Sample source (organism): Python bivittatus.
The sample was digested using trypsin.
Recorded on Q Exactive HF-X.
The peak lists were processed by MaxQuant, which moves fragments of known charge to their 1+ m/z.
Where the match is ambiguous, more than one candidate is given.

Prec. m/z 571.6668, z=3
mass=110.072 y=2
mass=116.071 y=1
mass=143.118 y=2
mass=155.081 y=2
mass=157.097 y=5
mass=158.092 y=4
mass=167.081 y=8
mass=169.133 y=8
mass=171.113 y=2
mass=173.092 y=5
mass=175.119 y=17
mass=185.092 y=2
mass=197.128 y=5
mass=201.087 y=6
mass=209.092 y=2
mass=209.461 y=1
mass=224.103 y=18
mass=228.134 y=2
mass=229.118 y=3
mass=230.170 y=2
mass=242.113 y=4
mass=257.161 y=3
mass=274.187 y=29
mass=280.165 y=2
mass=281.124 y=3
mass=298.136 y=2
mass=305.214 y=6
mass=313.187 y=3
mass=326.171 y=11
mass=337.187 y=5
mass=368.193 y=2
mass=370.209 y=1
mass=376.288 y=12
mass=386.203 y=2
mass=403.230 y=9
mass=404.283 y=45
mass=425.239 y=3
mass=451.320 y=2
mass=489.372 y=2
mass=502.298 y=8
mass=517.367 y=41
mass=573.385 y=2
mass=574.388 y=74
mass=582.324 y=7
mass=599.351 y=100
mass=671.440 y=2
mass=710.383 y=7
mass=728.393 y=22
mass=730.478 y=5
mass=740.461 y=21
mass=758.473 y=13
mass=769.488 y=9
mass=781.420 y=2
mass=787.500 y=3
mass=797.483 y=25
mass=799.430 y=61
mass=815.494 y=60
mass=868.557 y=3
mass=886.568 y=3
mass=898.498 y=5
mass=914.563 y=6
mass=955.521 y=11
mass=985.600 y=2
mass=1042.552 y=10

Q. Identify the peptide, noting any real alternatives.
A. [+304.2071]-VLGPSGVAEPVEVR
Estimated probability: 0.99
Lower-ranked matches: n/a

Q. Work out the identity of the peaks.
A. y1+ +R at 175.12, y2+ +V at 274.19, y3+ +E at 403.23, y4+ +V at 502.30, y5+ +P at 599.35, y6+ +E at 728.39, y7+ +A at 799.43, y8+ +V at 898.50, y9+ +G at 955.52, y10+ +S at 1042.55, b1+ +[+304.2071]-V at 404.28, b2+ +L at 517.37, b3+ +G at 574.39, b4+ +P at 671.44, b5+ +S at 758.47, b6+ +G at 815.49, b7+ +V at 914.56, b8+ +A at 985.60, y1-NH3+ at 158.09, y2-NH3+ at 257.16, y3-NH3+ at 386.20, y5-NH3+ at 582.32, y6-H2O+ at 710.38, y7-H2O+ at 781.42, b5-H2O+ at 740.46, b6-H2O+ at 797.48, a1+ at 376.29, a2+ at 489.37, a5+ at 730.48, a6+ at 787.50, a7+ at 886.57, LG-CO internal at 143.12, GP internal at 155.08, GV internal at 157.10, PS-H2O internal at 167.08, PV-CO internal at 169.13, LG internal at 171.11, AE-CO internal at 173.09, PS internal at 185.09, PV internal at 197.13, AE internal at 201.09, GPS-H2O internal at 224.10, GVA internal at 228.13, VE internal at 229.12, GPS internal at 242.11, EPV internal at 326.17, PVEV internal at 425.24, whole tag at 305.21

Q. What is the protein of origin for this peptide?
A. Filamin-C (FLNC, A0A9F5IMK9), residues 1484 to 1497.

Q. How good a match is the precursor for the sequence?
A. The expected m/z is 571.6671, making the error -0.4 ppm.

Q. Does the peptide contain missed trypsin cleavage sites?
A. None.

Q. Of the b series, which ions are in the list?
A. b1, b2, b3, b4, b5, b6, b7 and b8.